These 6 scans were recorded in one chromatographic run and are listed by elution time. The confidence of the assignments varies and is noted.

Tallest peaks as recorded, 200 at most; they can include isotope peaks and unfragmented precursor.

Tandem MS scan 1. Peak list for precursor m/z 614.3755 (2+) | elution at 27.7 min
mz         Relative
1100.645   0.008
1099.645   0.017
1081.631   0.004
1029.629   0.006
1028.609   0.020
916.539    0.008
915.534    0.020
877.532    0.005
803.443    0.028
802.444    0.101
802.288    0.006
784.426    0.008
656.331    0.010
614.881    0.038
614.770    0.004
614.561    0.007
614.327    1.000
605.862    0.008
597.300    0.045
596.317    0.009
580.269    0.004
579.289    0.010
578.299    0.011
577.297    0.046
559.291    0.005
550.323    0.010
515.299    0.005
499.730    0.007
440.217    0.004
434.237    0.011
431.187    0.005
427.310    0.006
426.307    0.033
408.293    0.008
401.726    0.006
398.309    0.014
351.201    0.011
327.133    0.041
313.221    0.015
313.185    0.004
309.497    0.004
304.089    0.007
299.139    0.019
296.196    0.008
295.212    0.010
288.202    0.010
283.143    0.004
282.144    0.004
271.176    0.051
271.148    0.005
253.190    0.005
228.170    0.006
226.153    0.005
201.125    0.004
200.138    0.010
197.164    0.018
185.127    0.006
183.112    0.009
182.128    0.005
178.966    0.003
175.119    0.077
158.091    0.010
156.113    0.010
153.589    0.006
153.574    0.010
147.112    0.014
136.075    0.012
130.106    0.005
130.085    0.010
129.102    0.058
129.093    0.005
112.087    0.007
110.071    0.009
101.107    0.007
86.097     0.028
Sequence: KALLPKPEGFK (0.99)
Error: -1.8 ppm
Annotation: {"147.112": "y1", "351.201": "y3", "577.297": "y5", "802.444": "y7", "401.726": "y7 2+", "915.534": "y8", "1028.609": "y9", "1099.645": "y10", "550.323": "y10 2+", "200.138": "b2", "313.221": "b3", "426.307": "b4", "1081.631": "b10", "129.102": "y1-H2O", "130.085": "y1-NH3", "559.291": "y5-H2O", "784.426": "y7-H2O", "182.128": "b2-H2O", "183.112": "b2-NH3", "295.212": "b3-H2O", "296.196": "b3-NH3", "408.293": "b4-H2O", "101.107": "a1", "398.309": "a4", "605.862": "prec-NH3 2+", "185.127": "AL internal", "226.153": "PK internal", "431.187": "PEGF internal", "86.097": "imm(L/I)", "130.106": "y1-H2O 13C", "427.310": "b4 13C", "578.299": "y5 13C", "803.443": "y7 13C", "916.539": "y8 13C", "1100.645": "y10 13C"}

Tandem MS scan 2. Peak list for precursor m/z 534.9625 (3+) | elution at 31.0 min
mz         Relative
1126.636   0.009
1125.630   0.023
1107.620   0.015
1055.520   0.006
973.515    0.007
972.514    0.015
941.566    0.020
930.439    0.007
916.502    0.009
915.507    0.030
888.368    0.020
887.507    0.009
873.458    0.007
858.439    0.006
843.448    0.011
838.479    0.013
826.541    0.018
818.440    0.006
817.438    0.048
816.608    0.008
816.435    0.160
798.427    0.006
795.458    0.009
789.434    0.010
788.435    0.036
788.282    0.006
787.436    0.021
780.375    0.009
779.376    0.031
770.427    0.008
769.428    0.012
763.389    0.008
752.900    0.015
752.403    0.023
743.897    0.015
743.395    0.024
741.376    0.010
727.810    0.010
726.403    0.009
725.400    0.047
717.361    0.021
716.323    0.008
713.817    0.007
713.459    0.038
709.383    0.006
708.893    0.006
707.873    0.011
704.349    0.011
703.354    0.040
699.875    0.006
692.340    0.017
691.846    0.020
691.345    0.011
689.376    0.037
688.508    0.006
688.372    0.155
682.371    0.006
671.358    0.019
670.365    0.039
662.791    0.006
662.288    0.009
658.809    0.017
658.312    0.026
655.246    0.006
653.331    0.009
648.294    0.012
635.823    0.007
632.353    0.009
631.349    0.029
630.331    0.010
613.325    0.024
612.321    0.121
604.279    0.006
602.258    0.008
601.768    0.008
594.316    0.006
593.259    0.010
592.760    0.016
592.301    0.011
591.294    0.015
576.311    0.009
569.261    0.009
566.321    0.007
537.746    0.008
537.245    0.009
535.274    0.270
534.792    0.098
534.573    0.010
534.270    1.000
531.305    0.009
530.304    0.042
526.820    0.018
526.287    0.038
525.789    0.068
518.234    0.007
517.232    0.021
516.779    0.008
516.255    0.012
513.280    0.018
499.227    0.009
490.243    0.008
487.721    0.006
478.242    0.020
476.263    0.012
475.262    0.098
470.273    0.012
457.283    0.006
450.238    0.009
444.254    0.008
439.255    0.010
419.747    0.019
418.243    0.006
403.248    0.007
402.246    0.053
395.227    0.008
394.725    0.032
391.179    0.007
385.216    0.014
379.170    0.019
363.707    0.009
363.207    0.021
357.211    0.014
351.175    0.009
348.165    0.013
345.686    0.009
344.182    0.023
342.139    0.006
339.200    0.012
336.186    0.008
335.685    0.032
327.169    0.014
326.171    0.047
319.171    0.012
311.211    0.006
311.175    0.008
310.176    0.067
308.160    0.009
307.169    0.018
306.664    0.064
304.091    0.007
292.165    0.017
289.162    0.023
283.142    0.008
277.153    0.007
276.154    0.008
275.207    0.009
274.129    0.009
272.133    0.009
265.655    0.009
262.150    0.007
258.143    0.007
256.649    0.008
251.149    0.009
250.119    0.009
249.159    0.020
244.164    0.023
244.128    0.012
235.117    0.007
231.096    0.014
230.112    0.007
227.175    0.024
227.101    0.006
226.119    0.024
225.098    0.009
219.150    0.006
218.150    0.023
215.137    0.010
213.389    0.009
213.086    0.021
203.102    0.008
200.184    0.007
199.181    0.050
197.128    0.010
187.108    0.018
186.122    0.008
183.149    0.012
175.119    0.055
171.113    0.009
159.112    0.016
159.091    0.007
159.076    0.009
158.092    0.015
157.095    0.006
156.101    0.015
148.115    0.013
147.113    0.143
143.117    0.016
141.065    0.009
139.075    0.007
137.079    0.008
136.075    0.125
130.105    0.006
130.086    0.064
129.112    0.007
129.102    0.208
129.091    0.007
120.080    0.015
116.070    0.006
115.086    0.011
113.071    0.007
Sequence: VSGPHPAGLVGTQINR (0.99)
Error: +1.2 ppm
Annotation: {"175.119": "y1", "289.162": "y2", "402.246": "y3", "530.304": "y4", "265.655": "y4 2+", "631.349": "y5", "688.372": "y6", "787.436": "y7", "1125.630": "y11", "708.893": "y14 2+", "752.403": "y15 2+", "187.108": "b2", "244.128": "b3", "478.242": "b5", "703.354": "b8", "816.435": "b9", "915.507": "b10", "972.514": "b11", "158.092": "y1-NH3", "272.133": "y2-NH3", "385.216": "y3-NH3", "513.280": "y4-NH3", "307.169": "y5-H2O 2+", "670.365": "y6-H2O", "335.685": "y6-H2O 2+", "769.428": "y7-H2O", "470.273": "y9-H2O 2+", "1107.620": "y11-H2O", "699.875": "y14-H2O 2+", "743.395": "y15-H2O 2+", "226.119": "b3-H2O", "798.427": "b9-H2O", "159.112": "a2", "788.435": "a9", "887.507": "a10", "258.143": "VGT internal", "339.200": "PAGL internal", "379.170": "SGPH internal", "129.112": "imm(R)", "336.186": "y6-H2O 2+ 13C", "403.248": "y3 13C", "531.305": "y4 13C", "632.353": "y5 13C", "689.376": "y6 13C", "743.897": "y15-H2O 2+ 13C", "752.900": "y15 2+ 13C", "770.427": "y7-H2O 13C", "789.434": "a9 13C", "817.438": "b9 13C", "818.440": "b9 13C2", "973.515": "b11 13C", "1126.636": "y11 13C"}

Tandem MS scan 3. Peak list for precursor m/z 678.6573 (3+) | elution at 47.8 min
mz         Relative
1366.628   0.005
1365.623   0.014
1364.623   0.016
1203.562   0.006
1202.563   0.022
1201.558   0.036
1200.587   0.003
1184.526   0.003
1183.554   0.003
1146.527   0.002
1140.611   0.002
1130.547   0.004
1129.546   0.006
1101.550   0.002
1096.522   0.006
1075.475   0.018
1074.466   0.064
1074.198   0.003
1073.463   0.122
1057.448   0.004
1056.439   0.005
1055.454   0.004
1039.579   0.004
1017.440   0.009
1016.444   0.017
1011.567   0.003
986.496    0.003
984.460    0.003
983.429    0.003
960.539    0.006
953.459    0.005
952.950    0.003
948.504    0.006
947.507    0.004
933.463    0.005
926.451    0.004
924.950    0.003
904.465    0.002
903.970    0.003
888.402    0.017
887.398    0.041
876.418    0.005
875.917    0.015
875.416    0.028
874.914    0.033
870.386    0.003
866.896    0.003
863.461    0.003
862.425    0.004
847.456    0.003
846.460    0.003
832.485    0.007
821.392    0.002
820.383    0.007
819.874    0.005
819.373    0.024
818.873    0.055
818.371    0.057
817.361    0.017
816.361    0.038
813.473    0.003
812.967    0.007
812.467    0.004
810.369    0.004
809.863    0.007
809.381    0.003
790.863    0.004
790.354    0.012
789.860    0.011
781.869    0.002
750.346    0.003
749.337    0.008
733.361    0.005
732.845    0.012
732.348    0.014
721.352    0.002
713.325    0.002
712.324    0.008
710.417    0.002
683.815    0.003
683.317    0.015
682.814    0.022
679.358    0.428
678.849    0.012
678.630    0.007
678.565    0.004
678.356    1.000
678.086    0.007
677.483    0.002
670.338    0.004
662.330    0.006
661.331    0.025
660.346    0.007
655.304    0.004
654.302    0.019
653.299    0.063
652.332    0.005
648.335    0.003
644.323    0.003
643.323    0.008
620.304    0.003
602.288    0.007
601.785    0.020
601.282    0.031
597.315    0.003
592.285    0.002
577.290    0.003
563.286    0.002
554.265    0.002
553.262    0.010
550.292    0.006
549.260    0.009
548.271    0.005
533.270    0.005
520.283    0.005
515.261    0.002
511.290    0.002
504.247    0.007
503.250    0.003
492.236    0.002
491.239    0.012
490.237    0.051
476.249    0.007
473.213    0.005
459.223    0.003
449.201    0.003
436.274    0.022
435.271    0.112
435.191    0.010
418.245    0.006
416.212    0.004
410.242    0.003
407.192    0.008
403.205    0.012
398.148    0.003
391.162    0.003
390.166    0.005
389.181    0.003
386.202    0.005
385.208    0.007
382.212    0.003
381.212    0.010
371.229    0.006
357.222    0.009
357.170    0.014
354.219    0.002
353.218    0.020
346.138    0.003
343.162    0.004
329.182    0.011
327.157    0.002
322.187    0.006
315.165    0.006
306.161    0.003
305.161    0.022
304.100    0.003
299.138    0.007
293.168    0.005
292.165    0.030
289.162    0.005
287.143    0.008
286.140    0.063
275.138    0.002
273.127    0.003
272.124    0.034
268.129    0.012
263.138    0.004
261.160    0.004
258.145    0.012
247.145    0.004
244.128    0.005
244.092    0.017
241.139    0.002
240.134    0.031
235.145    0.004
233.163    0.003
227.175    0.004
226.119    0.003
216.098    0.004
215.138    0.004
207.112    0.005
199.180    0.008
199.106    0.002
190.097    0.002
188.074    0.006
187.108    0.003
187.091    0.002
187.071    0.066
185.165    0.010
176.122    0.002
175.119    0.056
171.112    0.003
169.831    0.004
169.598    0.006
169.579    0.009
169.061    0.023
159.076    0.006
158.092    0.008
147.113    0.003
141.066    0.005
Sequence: EGVIGDVYKGEAYYSNNR (0.99)
Error: +0.5 ppm
Annotation: {"175.119": "y1", "289.162": "y2", "403.205": "y3", "490.237": "y4", "653.299": "y5", "327.157": "y5 2+", "816.361": "y6", "887.398": "y7", "1016.444": "y8", "1073.463": "y9", "1201.558": "y10", "601.282": "y10 2+", "1364.623": "y11", "682.814": "y11 2+", "732.348": "y12 2+", "789.860": "y13 2+", "818.371": "y14 2+", "874.914": "y15 2+", "952.950": "y17 2+", "187.071": "b2", "286.140": "b3", "670.338": "b7", "158.092": "y1-NH3", "473.213": "y4-NH3", "1055.454": "y9-H2O", "1056.439": "y9-NH3", "1183.554": "y10-H2O", "1184.526": "y10-NH3", "809.863": "y14-NH3 2+", "169.061": "b2-H2O", "268.129": "b3-H2O", "381.212": "b4-H2O", "553.262": "b6-H2O", "652.332": "b7-H2O", "1129.546": "b11-H2O", "1200.587": "b12-H2O", "159.076": "a2", "258.145": "a3", "171.112": "IG internal", "235.145": "VY-CO internal", "263.138": "VY internal", "272.124": "GDV internal", "292.165": "YK internal", "315.165": "KGE internal", "385.208": "VIGD internal", "386.202": "KGEA internal", "176.122": "y1 13C", "188.074": "b2 13C", "273.127": "GDV internal 13C", "287.143": "b3 13C", "293.168": "YK internal 13C", "382.212": "b4-H2O 13C", "491.239": "y4 13C", "554.265": "b6-H2O 13C", "601.785": "y10 2+ 13C", "602.288": "y10 2+ 13C2", "654.302": "y5 13C", "655.304": "y5 13C2", "683.317": "y11 2+ 13C", "683.815": "y11 2+ 13C2", "732.845": "y12 2+ 13C", "790.354": "y13 2+ 13C", "790.863": "y13 2+ 13C2", "810.369": "y14-NH3 2+ 13C", "817.361": "y6 13C", "818.873": "y14 2+ 13C", "819.373": "y14 2+ 13C2", "819.874": "y14 2+ 13C3", "875.416": "y15 2+ 13C", "875.917": "y15 2+ 13C2", "876.418": "y15 2+ 13C3", "888.402": "y7 13C", "953.459": "y17 2+ 13C", "1017.440": "y8 13C", "1057.448": "y9-NH3 13C", "1074.466": "y9 13C", "1075.475": "y9 13C2", "1130.547": "b11-H2O 13C", "1202.563": "y10 13C", "1203.562": "y10 13C2", "1365.623": "y11 13C", "1366.628": "y11 13C2"}

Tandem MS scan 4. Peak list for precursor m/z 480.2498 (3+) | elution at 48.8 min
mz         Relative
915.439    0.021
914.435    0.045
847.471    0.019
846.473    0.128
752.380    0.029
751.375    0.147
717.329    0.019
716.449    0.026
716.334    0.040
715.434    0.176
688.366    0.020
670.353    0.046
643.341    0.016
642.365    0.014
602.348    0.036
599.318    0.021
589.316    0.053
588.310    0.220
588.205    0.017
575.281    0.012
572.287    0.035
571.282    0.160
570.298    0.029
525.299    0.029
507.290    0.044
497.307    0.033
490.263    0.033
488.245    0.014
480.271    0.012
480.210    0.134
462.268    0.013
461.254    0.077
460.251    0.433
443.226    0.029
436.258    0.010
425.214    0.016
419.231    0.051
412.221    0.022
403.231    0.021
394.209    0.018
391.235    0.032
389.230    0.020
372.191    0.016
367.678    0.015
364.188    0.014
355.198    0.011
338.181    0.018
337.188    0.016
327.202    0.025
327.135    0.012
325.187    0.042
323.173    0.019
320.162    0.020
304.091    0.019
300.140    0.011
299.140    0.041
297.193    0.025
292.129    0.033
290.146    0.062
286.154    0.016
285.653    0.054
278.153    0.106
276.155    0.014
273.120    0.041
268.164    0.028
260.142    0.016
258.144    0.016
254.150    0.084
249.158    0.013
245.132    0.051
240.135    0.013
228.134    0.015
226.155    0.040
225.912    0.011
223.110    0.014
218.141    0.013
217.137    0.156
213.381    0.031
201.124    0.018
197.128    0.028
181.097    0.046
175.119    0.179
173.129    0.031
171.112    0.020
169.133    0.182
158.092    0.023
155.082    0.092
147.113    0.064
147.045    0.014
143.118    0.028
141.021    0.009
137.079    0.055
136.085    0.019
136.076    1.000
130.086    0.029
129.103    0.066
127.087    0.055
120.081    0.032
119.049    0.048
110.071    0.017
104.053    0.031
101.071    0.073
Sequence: GPVASIYYQGLDR (0.99)
Error: +1.6 ppm
Annotation: {"175.119": "y1", "290.146": "y2", "403.231": "y3", "460.251": "y4", "588.310": "y5", "751.375": "y6", "914.435": "y7", "155.082": "b2", "254.150": "b3", "325.187": "b4", "412.221": "b5", "525.299": "b6", "688.366": "b7", "158.092": "y1-NH3", "273.120": "y2-NH3", "443.226": "y4-NH3", "570.298": "y5-H2O", "571.282": "y5-NH3", "285.653": "y5-H2O 2+", "367.678": "y6-NH3 2+", "394.209": "b5-H2O", "507.290": "b6-H2O", "670.353": "b7-H2O", "127.087": "a2", "226.155": "a3", "297.193": "a4", "497.307": "a6", "143.118": "VA-CO internal", "169.133": "PV-CO internal", "171.112": "VA internal", "173.129": "SI-CO internal", "197.128": "PV internal", "201.124": "SI internal", "240.135": "VAS-H2O internal", "258.144": "VAS internal", "268.164": "PVA internal", "292.129": "YQ internal", "299.140": "YY-CO internal", "327.135": "YY internal", "355.198": "PVAS internal", "364.188": "SIY internal", "101.071": "imm(Q)", "136.076": "imm(Y)", "137.079": "imm(Y) 13C", "286.154": "y5-H2O 2+ 13C", "300.140": "YY-CO internal 13C", "461.254": "y4 13C", "572.287": "y5-NH3 13C", "589.316": "y5 13C", "752.380": "y6 13C", "915.439": "y7 13C"}

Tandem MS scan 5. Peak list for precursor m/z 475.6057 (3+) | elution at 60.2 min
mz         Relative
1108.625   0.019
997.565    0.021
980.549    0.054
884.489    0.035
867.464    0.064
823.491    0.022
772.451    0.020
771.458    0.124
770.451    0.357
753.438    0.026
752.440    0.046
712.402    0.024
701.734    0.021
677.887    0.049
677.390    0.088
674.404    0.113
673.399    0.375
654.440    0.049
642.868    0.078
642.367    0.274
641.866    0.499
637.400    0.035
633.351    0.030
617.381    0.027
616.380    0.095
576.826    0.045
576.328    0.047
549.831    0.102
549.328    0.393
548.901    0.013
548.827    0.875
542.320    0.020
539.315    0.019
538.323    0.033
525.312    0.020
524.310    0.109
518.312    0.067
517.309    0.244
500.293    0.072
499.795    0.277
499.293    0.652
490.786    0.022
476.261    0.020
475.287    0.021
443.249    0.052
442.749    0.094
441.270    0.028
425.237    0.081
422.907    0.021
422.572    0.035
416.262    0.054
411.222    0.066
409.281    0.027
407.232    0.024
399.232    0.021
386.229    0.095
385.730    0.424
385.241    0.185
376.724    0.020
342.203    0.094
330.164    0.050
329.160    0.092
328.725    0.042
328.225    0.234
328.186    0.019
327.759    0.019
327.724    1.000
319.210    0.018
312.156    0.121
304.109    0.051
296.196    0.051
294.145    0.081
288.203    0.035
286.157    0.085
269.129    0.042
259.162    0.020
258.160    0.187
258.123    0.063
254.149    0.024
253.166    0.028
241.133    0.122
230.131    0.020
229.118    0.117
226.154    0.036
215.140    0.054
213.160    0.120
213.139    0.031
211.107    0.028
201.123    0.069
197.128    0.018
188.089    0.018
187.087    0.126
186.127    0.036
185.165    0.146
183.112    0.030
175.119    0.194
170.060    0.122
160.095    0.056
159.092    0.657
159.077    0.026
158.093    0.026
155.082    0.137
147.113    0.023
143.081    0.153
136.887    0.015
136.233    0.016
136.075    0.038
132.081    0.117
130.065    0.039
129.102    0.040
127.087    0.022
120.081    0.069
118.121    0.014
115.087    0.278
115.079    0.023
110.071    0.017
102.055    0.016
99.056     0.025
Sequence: AAWVLDDIRPLR (0.99)
Error: +1.2 ppm
Annotation: {"175.119": "y1", "288.203": "y2", "654.440": "y5", "327.724": "y5 2+", "385.241": "y6 2+", "884.489": "y7", "442.749": "y7 2+", "499.293": "y8 2+", "548.827": "y9 2+", "641.866": "y10 2+", "677.390": "y11 2+", "143.081": "b2", "329.160": "b3", "158.093": "y1-NH3", "319.210": "y5-NH3 2+", "752.440": "y6-NH3", "376.724": "y6-NH3 2+", "867.464": "y7-NH3", "980.549": "y8-NH3", "633.351": "y10-NH3 2+", "115.087": "a2", "201.123": "LD-CO internal", "229.118": "LD internal", "230.131": "AW-CO internal", "258.123": "AW internal", "258.160": "WV-CO internal", "286.157": "WV internal", "328.186": "VLD internal", "159.092": "imm(W)", "160.095": "imm(W) 13C", "259.162": "WV-CO internal 13C", "328.225": "y5 2+ 13C", "328.725": "y5 2+ 13C2", "443.249": "y7 2+ 13C", "499.795": "y8 2+ 13C", "500.293": "y8 2+ 13C2", "549.328": "y9 2+ 13C", "549.831": "y9 2+ 13C2", "642.367": "y10 2+ 13C", "642.868": "y10 2+ 13C2", "677.887": "y11 2+ 13C", "753.438": "y6-NH3 13C"}
Probable second peptide in the scan: IVEVTIPGVTQLR/3 at m/z 475.62, with b2 213.160, b3 342.203, y3 416.262, b4 441.270, y4 517.309, b5 542.320, y5 616.380, y6 673.399, y7 770.451

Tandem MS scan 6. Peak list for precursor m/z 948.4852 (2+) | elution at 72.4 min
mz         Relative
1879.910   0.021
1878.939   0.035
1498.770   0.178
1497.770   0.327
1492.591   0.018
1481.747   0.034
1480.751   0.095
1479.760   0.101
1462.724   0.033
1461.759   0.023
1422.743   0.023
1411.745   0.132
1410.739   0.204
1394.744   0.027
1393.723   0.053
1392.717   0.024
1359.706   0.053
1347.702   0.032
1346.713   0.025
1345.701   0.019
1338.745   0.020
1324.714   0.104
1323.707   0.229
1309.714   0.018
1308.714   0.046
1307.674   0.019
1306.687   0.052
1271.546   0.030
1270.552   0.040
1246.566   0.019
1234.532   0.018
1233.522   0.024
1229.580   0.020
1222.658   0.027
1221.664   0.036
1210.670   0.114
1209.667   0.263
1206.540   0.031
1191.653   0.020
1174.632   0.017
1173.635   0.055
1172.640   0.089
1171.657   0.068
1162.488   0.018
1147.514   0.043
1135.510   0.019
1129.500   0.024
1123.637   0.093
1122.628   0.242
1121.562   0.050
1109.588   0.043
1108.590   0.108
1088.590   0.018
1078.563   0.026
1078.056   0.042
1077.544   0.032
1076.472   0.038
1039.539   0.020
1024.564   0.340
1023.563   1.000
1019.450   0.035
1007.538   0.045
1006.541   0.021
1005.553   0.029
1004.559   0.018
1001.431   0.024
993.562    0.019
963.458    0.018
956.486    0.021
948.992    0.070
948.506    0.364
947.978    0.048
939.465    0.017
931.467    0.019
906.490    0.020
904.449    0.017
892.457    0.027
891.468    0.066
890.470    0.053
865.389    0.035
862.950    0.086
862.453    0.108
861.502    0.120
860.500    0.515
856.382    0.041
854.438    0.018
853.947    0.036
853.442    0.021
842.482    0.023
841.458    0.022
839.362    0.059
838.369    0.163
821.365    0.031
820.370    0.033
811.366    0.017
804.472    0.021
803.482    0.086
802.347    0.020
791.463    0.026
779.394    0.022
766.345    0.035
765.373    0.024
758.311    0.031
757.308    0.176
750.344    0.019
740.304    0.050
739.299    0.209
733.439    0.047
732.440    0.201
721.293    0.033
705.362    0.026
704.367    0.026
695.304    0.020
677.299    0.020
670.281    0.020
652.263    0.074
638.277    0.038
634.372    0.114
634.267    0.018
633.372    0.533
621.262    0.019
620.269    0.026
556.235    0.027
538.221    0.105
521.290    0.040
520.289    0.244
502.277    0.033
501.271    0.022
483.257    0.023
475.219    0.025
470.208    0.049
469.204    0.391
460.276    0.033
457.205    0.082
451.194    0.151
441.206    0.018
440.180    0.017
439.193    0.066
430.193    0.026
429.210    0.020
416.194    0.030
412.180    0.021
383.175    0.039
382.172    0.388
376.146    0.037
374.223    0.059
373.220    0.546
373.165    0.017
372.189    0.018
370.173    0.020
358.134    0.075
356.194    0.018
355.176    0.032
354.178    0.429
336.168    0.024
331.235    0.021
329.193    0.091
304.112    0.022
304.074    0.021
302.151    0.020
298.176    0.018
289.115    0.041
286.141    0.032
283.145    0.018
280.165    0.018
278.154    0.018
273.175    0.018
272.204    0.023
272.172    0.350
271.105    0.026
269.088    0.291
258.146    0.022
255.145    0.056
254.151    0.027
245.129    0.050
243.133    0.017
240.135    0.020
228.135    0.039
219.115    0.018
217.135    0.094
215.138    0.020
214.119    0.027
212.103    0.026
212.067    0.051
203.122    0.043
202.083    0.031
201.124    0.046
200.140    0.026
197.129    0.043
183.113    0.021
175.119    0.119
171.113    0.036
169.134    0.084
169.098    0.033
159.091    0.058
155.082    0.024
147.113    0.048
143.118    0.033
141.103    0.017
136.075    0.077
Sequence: GNGGISSNSVYGAVLFTPR (0.75); alternatively NGGGISSNSVYGAVLFTPR (0.20)
Annotation (first sequence): {"175.119": "y1", "272.172": "y2", "373.220": "y3", "520.289": "y4", "633.372": "y5", "732.440": "y6", "803.482": "y7", "860.500": "y8", "1023.563": "y9", "1122.628": "y10", "1209.667": "y11", "1323.707": "y12", "1410.739": "y13", "1497.770": "y14", "255.145": "y2-NH3", "356.194": "y3-NH3", "502.277": "y4-H2O", "842.482": "y8-H2O", "1005.553": "y9-H2O", "1006.541": "y9-NH3", "1191.653": "y11-H2O", "1306.687": "y12-NH3", "1392.717": "y13-H2O", "1393.723": "y13-NH3", "1479.760": "y14-H2O", "853.947": "y17-H2O 2+", "212.067": "b3-NH3", "269.088": "b4-NH3", "382.172": "b5-NH3", "469.204": "b6-NH3", "556.235": "b7-NH3", "670.281": "b8-NH3", "757.308": "b9-NH3", "856.382": "b10-NH3", "1019.450": "b11-NH3", "1076.472": "b12-NH3", "1246.566": "b14-NH3", "143.118": "GI-CO internal", "171.113": "GI internal", "183.113": "IS-H2O internal", "201.124": "IS internal", "202.083": "SN internal", "228.135": "GGI internal", "240.135": "GIS-H2O internal", "258.146": "GIS internal", "271.105": "SSN-H2O internal", "289.115": "SSN internal", "376.146": "SSNS internal", "136.075": "imm(Y)", "273.175": "y2 13C", "374.223": "y3 13C", "383.175": "b5-NH3 13C", "470.208": "b6-NH3 13C", "521.290": "y4 13C", "634.372": "y5 13C", "733.439": "y6 13C", "758.311": "b9-NH3 13C", "861.502": "y8 13C", "1024.564": "y9 13C", "1123.637": "y10 13C", "1210.670": "y11 13C", "1324.714": "y12 13C", "1411.745": "y13 13C", "1480.751": "y14-H2O 13C", "1481.747": "y14-H2O 13C2", "1498.770": "y14 13C"}

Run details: The sample under study is from Maribacter sp. MAR_2009_72. The study asks how particle-associated Maribacter strains degrade laminarin without a canonical polysaccharide utilization locus. Maribacter sp. MAR_2009_72 was grown on limiting casamino acids alone or with added laminarin, glucose or galactose, in triplicate cultures, and whole-cell proteomes were compared. Recorded for this sample: strain: MAR_2009_72 (DSM 29384); material: cells; medium: HaHa_100V with 0.3 g/L casamino acids; treatment: galactose; dose: 2 g/L; time: harvest at OD600 0.25. Proteolytic enzyme: trypsin. Instrument = Q Exactive HF; fragmentation = HCD.